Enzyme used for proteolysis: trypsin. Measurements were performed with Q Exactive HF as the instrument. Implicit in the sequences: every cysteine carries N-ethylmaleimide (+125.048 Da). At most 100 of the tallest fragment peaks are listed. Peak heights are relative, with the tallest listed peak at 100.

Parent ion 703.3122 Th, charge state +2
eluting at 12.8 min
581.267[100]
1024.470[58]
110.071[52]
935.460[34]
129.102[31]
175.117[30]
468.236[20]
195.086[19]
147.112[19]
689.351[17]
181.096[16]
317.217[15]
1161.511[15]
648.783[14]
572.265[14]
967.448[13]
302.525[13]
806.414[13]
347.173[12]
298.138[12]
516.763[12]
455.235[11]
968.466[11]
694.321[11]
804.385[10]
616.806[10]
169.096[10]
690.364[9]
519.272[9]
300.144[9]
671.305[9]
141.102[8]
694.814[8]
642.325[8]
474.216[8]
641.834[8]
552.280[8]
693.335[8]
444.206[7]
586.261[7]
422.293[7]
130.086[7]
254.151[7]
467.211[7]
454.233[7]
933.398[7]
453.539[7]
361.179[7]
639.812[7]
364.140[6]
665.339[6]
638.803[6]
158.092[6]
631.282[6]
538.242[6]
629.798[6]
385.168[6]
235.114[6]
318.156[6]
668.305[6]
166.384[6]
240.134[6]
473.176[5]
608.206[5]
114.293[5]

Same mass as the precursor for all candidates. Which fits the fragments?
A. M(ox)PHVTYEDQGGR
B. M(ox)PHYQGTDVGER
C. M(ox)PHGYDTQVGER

Answer: C

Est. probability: 0.99
Identified fragments: imm H = 110.071 | y1-NH3 = 158.092 | y1 = 175.117 | b2-CH4SO = 181.096 | b3-CH4SO = 318.156 | y3 = 361.179 | b3-H2O = 364.140 | internal DTQV = 444.206 | internal HGYD = 473.176 | b5-CH4SO = 538.242 | y10-H2O++ = 572.265 | y10++ = 581.267 | y11++ = 629.798 | y6 = 689.351 | y7 = 804.385 | y8 = 967.448 | y9 = 1024.470 | y10 = 1161.511